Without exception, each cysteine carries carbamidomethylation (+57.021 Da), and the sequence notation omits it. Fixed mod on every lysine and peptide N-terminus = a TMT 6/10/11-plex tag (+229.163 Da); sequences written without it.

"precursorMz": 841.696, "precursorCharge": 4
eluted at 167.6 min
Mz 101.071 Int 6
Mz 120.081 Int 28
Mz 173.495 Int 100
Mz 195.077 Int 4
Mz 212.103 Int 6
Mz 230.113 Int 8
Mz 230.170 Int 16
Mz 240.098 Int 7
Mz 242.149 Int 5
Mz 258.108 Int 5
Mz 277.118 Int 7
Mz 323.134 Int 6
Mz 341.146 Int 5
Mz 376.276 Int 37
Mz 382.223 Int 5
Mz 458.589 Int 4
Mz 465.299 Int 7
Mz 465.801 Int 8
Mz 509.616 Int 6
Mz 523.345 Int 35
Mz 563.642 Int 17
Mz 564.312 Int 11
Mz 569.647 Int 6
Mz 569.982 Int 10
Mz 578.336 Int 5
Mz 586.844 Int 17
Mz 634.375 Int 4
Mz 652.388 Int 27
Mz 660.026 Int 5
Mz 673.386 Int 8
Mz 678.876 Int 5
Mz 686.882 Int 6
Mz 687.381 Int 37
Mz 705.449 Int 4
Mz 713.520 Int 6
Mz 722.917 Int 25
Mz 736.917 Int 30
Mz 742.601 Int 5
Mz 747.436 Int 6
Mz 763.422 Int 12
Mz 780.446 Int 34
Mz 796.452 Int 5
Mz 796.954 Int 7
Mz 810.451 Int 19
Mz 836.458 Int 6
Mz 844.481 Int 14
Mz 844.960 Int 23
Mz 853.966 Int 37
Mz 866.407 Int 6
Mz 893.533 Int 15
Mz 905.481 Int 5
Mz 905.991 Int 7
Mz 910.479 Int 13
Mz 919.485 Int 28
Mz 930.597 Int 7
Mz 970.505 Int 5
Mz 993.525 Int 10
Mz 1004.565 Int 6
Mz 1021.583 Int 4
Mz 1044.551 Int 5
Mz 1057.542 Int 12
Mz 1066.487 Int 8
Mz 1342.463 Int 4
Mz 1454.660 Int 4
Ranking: {"KRADGAN[Deamidated]SNVFSMFEQTQIQEFK": "85%"}
Modifications: deamidation on N7
Monoisotopic mass: 3362.7538 Da
Backbone bonds with an ion: 14 of 22
Source protein: MYL2 (MYL2, Q8MHY0)
Residues: 8-30
Organism: Sus scrofa
Residues the ladder does not order: K1-D4, G5-N7, S8-N9, F14-E15, Q16-T17
Fragment ions:
Mz 101.071 Int 6 immonium Q
Mz 120.081 Int 28 immonium F
Mz 173.495 Int 100 ?
Mz 195.077 Int 4 ?
Mz 212.103 Int 6 internal-QT-H2O
Mz 230.113 Int 8 internal-QT
Mz 230.170 Int 16 whole tag
Mz 240.098 Int 7 internal-EQ-H2O
Mz 242.149 Int 5 internal-QI
Mz 258.108 Int 5 internal-EQ
Mz 277.118 Int 7 internal-FE
Mz 323.134 Int 6 ?
Mz 341.146 Int 5 ?
Mz 376.276 Int 37 y1
Mz 382.223 Int 5 ?
Mz 458.589 Int 4 b9+++
Mz 465.299 Int 7 b4++
Mz 465.801 Int 8 b4++ isotope
Mz 509.616 Int 6 ?
Mz 523.345 Int 35 y2
Mz 563.642 Int 17 ?
Mz 564.312 Int 11 ?
Mz 569.647 Int 6 b12+++
Mz 569.982 Int 10 b12+++ isotope
Mz 578.336 Int 5 b7-NH3++
Mz 586.844 Int 17 b7++
Mz 634.375 Int 4 y3-H2O
Mz 652.388 Int 27 y3
Mz 660.026 Int 5 ?
Mz 673.386 Int 8 ?
Mz 678.876 Int 5 ?
Mz 686.882 Int 6 ?
Mz 687.381 Int 37 b9++
Mz 705.449 Int 4 ?
Mz 713.520 Int 6 ?
Mz 722.917 Int 25 ?
Mz 736.917 Int 30 b10++
Mz 742.601 Int 5 ?
Mz 747.436 Int 6 ?
Mz 763.422 Int 12 y4-NH3
Mz 780.446 Int 34 y4
Mz 796.452 Int 5 ?
Mz 796.954 Int 7 ?
Mz 810.451 Int 19 b11++
Mz 836.458 Int 6 ?
Mz 844.481 Int 14 ?
Mz 844.960 Int 23 b12-H2O++
Mz 853.966 Int 37 b12++
Mz 866.407 Int 6 ?
Mz 893.533 Int 15 y5
Mz 905.481 Int 5 ?
Mz 905.991 Int 7 ?
Mz 910.479 Int 13 b13-H2O++
Mz 919.485 Int 28 b13++
Mz 930.597 Int 7 ?
Mz 970.505 Int 5 ?
Mz 993.525 Int 10 ?
Mz 1004.565 Int 6 y6-NH3
Mz 1021.583 Int 4 y6
Mz 1044.551 Int 5 ?
Mz 1057.542 Int 12 b15++
Mz 1066.487 Int 8 ?
Mz 1342.463 Int 4 ?
Mz 1454.660 Int 4 ?

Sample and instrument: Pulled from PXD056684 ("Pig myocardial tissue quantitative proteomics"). The sample was obtained from Sus scrofa domesticus. Conditions of this sample: strain: Large White; material: myocardial tissue. Cleaved with trypsin. For these measurements the instrument was Orbitrap Fusion and fragmentation was done by HCD.